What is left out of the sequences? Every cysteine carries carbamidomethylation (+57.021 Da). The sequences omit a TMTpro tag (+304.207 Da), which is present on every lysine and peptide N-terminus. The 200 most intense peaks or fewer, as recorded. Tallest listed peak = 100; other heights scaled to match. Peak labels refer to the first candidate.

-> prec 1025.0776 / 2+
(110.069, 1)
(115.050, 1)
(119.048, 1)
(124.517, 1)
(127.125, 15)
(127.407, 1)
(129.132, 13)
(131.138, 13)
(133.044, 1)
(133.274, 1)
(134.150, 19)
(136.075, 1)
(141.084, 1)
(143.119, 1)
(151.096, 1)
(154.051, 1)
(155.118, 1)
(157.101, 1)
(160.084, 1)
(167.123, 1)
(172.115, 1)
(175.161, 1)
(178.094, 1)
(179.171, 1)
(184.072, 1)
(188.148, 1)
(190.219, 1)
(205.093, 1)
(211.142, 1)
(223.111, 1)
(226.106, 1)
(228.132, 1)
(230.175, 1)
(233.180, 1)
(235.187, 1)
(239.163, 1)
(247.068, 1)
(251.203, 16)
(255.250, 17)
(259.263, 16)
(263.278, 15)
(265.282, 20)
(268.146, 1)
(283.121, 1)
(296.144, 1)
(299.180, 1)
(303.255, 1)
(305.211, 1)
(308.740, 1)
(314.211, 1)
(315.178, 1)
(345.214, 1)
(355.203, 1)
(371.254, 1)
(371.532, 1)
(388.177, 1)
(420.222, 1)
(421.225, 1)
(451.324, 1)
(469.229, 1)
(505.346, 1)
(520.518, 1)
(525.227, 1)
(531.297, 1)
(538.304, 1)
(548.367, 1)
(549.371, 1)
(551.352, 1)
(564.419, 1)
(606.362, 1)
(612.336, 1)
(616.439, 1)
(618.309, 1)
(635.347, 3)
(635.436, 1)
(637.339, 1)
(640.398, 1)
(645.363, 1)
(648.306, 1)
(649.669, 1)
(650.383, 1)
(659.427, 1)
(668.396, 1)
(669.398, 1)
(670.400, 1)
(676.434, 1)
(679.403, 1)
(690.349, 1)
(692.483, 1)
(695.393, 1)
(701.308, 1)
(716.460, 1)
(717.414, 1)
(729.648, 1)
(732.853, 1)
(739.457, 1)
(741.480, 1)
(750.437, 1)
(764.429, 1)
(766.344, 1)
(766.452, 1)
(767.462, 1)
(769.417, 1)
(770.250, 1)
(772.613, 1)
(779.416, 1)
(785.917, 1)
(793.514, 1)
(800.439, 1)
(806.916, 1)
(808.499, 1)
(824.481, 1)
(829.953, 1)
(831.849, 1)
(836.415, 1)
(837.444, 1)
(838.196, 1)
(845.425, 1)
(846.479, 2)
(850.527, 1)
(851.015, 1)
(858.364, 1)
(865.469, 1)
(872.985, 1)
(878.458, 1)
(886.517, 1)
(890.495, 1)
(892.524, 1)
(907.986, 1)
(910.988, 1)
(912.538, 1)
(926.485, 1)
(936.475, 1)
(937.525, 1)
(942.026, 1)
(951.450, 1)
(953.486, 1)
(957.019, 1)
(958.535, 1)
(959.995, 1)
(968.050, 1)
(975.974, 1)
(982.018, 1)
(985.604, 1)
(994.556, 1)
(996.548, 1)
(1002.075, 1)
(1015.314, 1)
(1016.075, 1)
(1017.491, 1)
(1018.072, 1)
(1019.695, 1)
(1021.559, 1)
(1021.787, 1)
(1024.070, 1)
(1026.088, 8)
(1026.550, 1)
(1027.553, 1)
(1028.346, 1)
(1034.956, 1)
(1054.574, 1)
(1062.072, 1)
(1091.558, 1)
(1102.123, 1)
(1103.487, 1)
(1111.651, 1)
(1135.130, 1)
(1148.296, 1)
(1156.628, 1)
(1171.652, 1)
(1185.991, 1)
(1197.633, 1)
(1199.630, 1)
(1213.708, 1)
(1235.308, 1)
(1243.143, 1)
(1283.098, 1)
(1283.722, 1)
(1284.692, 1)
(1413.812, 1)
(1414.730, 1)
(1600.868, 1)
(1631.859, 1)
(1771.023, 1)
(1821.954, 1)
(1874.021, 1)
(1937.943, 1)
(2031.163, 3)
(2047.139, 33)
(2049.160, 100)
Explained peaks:
* 451.324 = y(1) +K
* 635.436 = y(3) +AL
* 793.514 = y(5) +TG
* 850.527 = y(6) +G
* 1111.651 = y(8) +NF
* 1631.859 = y(13)
* 668.396 = b(3) +LSY
* 767.462 = b(4) +V
* 824.481 = b(5) +G
* 1199.630 = b(8) +NNF
* 1414.730 = b(11) +GTG
* 650.383 = b(3)-H2O
* 640.398 = a(3)
* 1016.075 = parent-H2O 2+
* 2049.160 = parent
* 136.075 = imm. Y
* 127.125 = tag reporter
* 129.132 = tag reporter
* 131.138 = tag reporter
* 134.150 = tag reporter
* 669.398 = b(3) 13C
* 670.400 = b(3) 13C2
Candidate: LSYVGNNFGTGALK
Conf.: low, 60%

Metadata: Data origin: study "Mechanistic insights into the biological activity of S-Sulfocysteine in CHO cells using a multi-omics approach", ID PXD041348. The sample comes from Cricetulus griseus. Recorded for this sample: run type: fraction series; strain: CHO-K1 GS; material: cells; extract: tryptic peptides, high pH reversed-phase fraction; fraction: fraction 4. Proteins were subjected to digestion with trypsin. Spectra were acquired on timsTOF Pro.